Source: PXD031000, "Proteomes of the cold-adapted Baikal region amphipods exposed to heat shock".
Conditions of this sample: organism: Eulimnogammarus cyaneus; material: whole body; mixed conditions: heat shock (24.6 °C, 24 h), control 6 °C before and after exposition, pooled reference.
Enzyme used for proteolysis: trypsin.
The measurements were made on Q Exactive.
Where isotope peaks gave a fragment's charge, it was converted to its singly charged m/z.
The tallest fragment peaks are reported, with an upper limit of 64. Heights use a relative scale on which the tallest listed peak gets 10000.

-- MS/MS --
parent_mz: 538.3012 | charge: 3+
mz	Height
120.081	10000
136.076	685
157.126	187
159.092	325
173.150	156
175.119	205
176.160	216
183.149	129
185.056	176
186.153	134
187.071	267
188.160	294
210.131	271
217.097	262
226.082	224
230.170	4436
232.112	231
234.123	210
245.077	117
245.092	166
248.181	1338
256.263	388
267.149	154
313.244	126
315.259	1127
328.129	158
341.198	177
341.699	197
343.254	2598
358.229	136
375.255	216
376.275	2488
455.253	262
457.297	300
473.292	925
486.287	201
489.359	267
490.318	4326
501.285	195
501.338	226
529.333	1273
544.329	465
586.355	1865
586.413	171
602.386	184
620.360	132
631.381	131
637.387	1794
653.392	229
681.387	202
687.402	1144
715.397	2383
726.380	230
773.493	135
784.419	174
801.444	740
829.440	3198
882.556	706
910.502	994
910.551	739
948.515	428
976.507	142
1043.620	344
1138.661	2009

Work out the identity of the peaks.
376.28 [y1], 490.32 [y2], 637.39 [y3], 343.25 [b1], 529.33 [b2], 586.36 [b3], 715.40 [b4], 829.44 [b5], 976.51 [b6], 473.29 [y2-NH3], 620.36 [y3-NH3], 315.26 [a1], 501.34 [a2], 687.40 [a4], 801.44 [a5], 948.52 [a6], 187.07 [int(GE)], 120.08 [imm. F], 159.09 [imm. W], 230.17 [intact tag]

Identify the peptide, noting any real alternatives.
1) [+229.1629]-LWGENFFNK[+229.1629], 0.99

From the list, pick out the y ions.
y1, y2 and y3.

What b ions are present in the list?
b1, b2, b3, b4, b5 and b6.

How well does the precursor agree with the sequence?
The calculated m/z is 538.3011, so the error is +0.2 ppm.

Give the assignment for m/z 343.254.
That peak, m/z 343.254, is b1: the first residue (L), charge 1+.